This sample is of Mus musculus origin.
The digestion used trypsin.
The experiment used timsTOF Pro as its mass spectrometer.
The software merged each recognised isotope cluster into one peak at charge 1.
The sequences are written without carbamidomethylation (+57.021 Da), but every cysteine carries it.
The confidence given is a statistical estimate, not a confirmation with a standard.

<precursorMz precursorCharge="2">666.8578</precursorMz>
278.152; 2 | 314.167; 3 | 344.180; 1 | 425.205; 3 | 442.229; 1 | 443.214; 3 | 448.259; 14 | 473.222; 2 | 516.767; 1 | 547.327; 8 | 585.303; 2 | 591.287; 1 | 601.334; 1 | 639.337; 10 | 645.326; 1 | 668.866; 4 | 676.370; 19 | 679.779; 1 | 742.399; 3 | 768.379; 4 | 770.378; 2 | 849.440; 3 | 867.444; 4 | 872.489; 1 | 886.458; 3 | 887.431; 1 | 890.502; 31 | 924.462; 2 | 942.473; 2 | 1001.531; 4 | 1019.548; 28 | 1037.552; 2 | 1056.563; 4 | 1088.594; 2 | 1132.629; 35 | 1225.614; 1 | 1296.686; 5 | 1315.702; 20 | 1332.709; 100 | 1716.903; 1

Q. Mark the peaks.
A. 278.152 -> y2, 314.167 -> b3, 344.180 -> internal EK(hib), 425.205 -> b4-18, 443.214 -> b4, 448.259 -> y4, 473.222 -> internal EK(hib)E, 547.327 -> y5, 639.337 -> b5-18, 676.370 -> y6, 768.379 -> b6-18, 867.444 -> b7-18, 872.489 -> y7-18, 890.502 -> y7, 924.462 -> b8-18, 942.473 -> b8, 1001.531 -> y8-18, 1019.548 -> y8, 1037.552 -> b9-18, 1132.629 -> y9, 1332.709 -> p

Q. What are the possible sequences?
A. EALEK(hib)EVGIMK, probability 0.90

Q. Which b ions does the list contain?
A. b3, b4 and b8.

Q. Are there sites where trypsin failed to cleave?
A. Missed sites: 0.

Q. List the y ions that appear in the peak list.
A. y2, y4, y5, y6, y7, y8 and y9.